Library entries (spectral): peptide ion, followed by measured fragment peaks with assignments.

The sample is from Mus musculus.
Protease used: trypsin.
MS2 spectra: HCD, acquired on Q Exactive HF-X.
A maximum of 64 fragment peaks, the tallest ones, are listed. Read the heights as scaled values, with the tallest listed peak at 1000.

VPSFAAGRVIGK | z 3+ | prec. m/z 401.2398
[84.045,225]
[84.081,454] Imm-K-NH3
[86.097,696] Imm-L/I
[101.071,238]
[102.055,176]
[110.071,173]
[120.081,1000] Imm-F
[129.102,685] y1-H2O
[130.087,304] y1-NH3
[136.076,519]
[147.112,728] y1
[157.097,262]
[169.133,251] a2
[173.936,142]
[185.093,360]
[189.810,129]
[197.128,783] b2
[204.134,305] y2
[207.113,781]
[215.139,260]
[215.707,129]
[217.456,706]
[225.123,253]
[235.108,358]
[237.061,115]
[242.150,128]
[245.861,146]
[246.180,277]
[302.799,200]
[317.218,351] y3
[353.182,581]
[368.217,731] y11^3
[383.210,351]
[386.243,275] y8^2
[409.001,201]
[418.994,940]
[430.301,280]
[459.779,369] y9^2
[466.266,175]
[469.323,148]
[503.295,646] y10^2
[541.333,264]
[551.822,167] y11^2
[558.359,203]
[629.413,153] y6
[699.360,138]
[700.441,547] y7
[771.479,621] y8
[772.462,229]
[1246.480,134]
Estimated probability: 99%

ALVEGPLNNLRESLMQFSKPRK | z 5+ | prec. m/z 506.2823
[185.129,400] b2
[201.123,405]
[216.566,146]
[216.592,501]
[229.118,260]
[237.134,134]
[240.096,131]
[284.162,130]
[284.197,153] b3
[286.138,196] VEG internal
[299.062,296]
[300.062,522]
[301.060,448]
[302.059,419]
[360.027,135]
[361.025,169]
[371.190,143]
[381.731,132] y6^2
[392.170,146]
[400.268,387] y3
[416.036,140]
[417.035,171]
[418.035,513]
[419.995,283]
[420.991,126]
[437.249,126] y7-NH3^2
[442.263,132] a5
[470.261,473] b5
[487.295,165]
[500.574,294]
[500.907,492]
[508.264,189]
[511.279,251] y8^2
[515.285,182]
[528.362,166] y4
[549.312,141] b6-H2O
[567.310,235] b6
[578.651,262] y14^3
[578.991,323]
[610.992,237]
[615.393,501] y5
[616.668,1000] y15^3
[619.842,134]
[620.327,321]
[634.369,133]
[648.682,110]
[649.022,147]
[654.359,275] y16^3
[654.703,394]
[655.027,166]
[686.711,115] y17^3
[700.367,136]
[705.721,381] y18^3
[706.383,271]
[735.396,124]
[762.468,552] y6
[763.458,244]
[827.430,294]
[873.488,142] y7-NH3
[890.513,306] y7
[924.490,168] y15^2
[958.478,154]
[959.469,121]
[1021.563,127] b10
Estimated probability: 99%

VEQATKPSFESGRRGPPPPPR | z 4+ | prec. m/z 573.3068
[175.119,58] y1
[200.102,47] QA internal
[201.123,558] a2
[216.684,59]
[216.711,69]
[229.118,318] b2
[230.150,69] TK internal
[240.097,119] EQ-H2O internal
[258.108,49] EQ internal
[311.135,46]
[357.178,119] b3
[391.892,150] y11^3
[445.120,142]
[507.522,95]
[507.771,98]
[511.777,207]
[512.024,720]
[512.274,593]
[516.280,151] y19^4
[516.528,99] y19^4+i
[539.614,61]
[539.784,96]
[540.031,152]
[540.275,59]
[544.037,430]
[544.288,432]
[545.289,588] y15^3
[548.539,193] y20^4
[548.789,210] y20^4+i
[569.055,71] precursor-NH3^4
[569.303,58] precursor-NH3^4+i
[582.315,46]
[586.813,37]
[587.321,63]
[587.988,198] y16^3
[588.324,271] y16^3+i
[621.671,561] y17^3
[639.338,37]
[639.682,76]
[640.006,63]
[645.350,1000] y18^3
[660.377,65] y6
[668.353,43]
[674.036,37]
[676.351,45]
[676.689,135]
[682.033,214]
[682.362,612]
[688.036,988] y19^3
[717.388,56]
[719.376,88]
[719.699,99]
[720.845,112]
[725.052,104]
[725.379,237]
[726.038,87]
[731.050,491] y20^3
[733.890,37]
[734.702,37]
[760.389,43] y14-NH3^2
[808.419,44] y15-H2O^2
[808.918,263] y15-NH3^2
[817.431,300] y15^2
[931.993,57]
Estimated probability: 99%

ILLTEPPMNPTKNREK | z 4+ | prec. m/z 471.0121
[130.086,147] y1-NH3
[136.076,1000]
[147.113,264] y1
[173.128,96]
[175.118,106]
[197.128,93]
[197.164,99]
[199.180,212] a2
[219.149,167]
[227.176,176] b2
[229.118,73]
[245.076,139]
[246.181,264]
[270.143,59]
[324.184,91]
[326.170,55]
[343.143,61] PMN internal
[358.161,186]
[361.195,68]
[405.715,91]
[434.725,72]
[436.749,64] y7^2
[437.899,130] y11^3
[458.257,58]
[458.576,66]
[458.911,79]
[462.250,88]
[462.505,71]
[462.754,126]
[464.582,189]
[468.243,57]
[469.229,141]
[486.255,172]
[489.292,191]
[493.772,55] y8^2
[519.266,194]
[539.646,62]
[554.313,55]
[559.290,82] y9^2
[560.787,68]
[571.349,146]
[576.659,130]
[581.328,93]
[582.315,165]
[584.296,128]
[590.343,148]
[592.293,120]
[599.340,321]
[607.818,373] y10^2
[629.354,143]
[630.336,87]
[640.835,185]
[647.361,799]
[656.343,420] y11^2
[682.327,71]
[693.351,358]
[695.349,544]
[771.390,64] y13^2
[792.416,105]
[793.404,64]
[810.426,329]
[872.497,158] y7
[923.501,63]
[986.531,62] y8
Estimated probability: 99%